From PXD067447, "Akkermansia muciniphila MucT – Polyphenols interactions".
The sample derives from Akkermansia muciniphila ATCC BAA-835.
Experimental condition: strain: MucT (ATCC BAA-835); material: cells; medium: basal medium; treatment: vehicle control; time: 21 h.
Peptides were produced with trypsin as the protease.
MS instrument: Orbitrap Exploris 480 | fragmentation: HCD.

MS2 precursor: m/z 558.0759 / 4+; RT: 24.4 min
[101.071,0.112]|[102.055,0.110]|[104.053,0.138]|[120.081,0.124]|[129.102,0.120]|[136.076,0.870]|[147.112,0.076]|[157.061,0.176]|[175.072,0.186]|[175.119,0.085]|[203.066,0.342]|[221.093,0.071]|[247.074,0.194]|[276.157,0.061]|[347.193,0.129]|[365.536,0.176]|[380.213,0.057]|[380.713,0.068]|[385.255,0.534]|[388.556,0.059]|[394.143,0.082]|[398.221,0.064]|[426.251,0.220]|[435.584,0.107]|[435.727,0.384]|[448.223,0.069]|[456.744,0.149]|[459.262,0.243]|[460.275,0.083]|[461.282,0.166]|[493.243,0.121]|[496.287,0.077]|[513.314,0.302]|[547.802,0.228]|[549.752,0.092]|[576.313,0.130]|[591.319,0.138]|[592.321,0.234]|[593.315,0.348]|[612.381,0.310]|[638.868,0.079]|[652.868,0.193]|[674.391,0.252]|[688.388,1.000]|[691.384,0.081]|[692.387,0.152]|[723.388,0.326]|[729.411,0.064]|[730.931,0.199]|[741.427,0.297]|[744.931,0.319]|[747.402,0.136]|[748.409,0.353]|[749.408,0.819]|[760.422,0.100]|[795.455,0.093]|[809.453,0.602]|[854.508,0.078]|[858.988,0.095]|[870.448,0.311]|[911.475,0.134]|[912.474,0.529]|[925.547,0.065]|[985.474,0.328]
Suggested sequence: RLQQHFRQPLAIEVQPLR
Conf.: probable
Next best: -
Chemical formula: C100H165N33O25
Backbone bonds with an ion: 8 of 17
Order not fixed by the main ion series: R1-Q8, P9-L10, P16-L17
Fragment annotation:
101.071	imm. Q
102.055	imm. E
120.081	imm. F
175.119	y1+
365.536	b8+++
385.255	y3+
435.584	b10+++
459.262	b11+++
496.287	y4-NH3+
513.314	y4+
547.802	b8++
612.381	y5+
652.868	b10++
688.388	b11++
741.427	y6+
744.931	b12++
809.453	b13++
854.508	y7+
858.988	b14++
925.547	y8+
Another precursor seems to contribute: SDYGVMLAEK (2+, m/z 556.77): y1+ 147.112, b2+ 203.066, y2+ 276.157, y3+ 347.193, y4+ 460.275, y5+ 591.319, y7+ 747.402